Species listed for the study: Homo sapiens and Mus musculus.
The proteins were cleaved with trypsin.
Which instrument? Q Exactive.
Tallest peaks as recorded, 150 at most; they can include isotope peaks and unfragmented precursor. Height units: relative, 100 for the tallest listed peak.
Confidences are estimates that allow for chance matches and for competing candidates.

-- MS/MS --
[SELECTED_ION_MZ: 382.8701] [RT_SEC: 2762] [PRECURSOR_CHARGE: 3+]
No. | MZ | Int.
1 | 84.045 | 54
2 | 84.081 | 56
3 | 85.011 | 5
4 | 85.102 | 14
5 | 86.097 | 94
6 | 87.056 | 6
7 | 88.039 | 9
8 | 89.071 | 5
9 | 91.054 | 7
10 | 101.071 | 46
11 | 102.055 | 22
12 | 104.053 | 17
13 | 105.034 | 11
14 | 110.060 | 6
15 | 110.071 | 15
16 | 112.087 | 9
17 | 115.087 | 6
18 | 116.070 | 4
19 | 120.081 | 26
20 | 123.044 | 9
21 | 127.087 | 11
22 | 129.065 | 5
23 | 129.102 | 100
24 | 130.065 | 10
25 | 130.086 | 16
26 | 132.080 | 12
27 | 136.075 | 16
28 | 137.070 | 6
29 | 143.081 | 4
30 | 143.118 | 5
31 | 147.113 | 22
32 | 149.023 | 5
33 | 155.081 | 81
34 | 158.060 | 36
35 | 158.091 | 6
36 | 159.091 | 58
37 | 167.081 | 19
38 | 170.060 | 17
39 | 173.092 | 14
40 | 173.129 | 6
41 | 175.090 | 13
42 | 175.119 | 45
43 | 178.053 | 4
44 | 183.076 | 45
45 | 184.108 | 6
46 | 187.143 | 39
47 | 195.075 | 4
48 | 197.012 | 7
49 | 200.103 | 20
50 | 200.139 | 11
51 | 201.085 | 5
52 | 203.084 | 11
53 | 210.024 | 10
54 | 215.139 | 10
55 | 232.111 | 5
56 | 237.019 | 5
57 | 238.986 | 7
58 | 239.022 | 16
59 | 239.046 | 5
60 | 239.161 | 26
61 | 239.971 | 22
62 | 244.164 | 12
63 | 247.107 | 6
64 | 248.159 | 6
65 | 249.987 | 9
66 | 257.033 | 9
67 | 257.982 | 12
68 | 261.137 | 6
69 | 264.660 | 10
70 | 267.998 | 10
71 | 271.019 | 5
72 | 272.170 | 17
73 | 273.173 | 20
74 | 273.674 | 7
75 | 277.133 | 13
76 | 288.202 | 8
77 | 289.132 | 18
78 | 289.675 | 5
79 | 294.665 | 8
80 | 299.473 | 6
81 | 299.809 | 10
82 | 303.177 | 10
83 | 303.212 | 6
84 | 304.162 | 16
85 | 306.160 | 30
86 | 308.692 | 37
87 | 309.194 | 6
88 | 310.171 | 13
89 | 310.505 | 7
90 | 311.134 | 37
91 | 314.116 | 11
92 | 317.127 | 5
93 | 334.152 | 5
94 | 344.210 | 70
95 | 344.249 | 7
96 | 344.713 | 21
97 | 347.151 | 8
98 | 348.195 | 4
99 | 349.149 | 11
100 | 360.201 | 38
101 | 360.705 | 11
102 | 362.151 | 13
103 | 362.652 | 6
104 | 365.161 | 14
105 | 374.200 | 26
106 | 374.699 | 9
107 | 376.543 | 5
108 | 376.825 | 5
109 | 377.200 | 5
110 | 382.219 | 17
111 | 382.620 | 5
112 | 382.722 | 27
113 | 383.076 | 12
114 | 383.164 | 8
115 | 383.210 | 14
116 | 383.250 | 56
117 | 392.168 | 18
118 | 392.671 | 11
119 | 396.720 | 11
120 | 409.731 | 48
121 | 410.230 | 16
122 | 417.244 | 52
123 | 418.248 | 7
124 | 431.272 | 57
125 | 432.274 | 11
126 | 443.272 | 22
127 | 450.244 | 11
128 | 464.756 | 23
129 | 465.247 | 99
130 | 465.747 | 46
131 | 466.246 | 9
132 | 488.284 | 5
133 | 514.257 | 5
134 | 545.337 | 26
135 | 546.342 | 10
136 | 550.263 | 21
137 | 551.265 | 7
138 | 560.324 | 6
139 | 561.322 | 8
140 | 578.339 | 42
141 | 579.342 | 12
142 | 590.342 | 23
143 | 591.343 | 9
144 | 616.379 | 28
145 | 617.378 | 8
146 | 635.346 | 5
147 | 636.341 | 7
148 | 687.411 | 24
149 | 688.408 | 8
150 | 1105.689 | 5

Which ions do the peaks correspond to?
mz,ion
84.045,imm(E-H2O)
84.081,imm(K-NH3)
86.097,imm(L/I)
101.071,imm(Q)
102.055,a1
104.053,imm(M)
112.087,imm(R-NH3)
158.091,y1-NH3
173.092,a2
175.119,y1
183.076,b2-H2O
201.085,b2
264.660,y4-NH3++
273.173,y4++
273.674,y4++ isotope
304.162,y2
308.692,y5++
309.194,y5++ isotope
311.134,b3-H2O
344.210,y6++
344.713,y6++ isotope
409.731,y7++
410.230,y7++ isotope
417.244,y3
418.248,y3 isotope
464.756,y8-H2O++
465.247,y8-NH3++
465.747,y8-NH3++ isotope
466.246,y8-NH3++ 2nd isotope
545.337,y4
546.342,y4 isotope
616.379,y5
617.378,y5 isotope
687.411,y6

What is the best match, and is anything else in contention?
EAQMAAKLER 0.99

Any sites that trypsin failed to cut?
1 skipped, after K7.

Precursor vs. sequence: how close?
Calculated m/z: 382.8694; error: +1.9 ppm.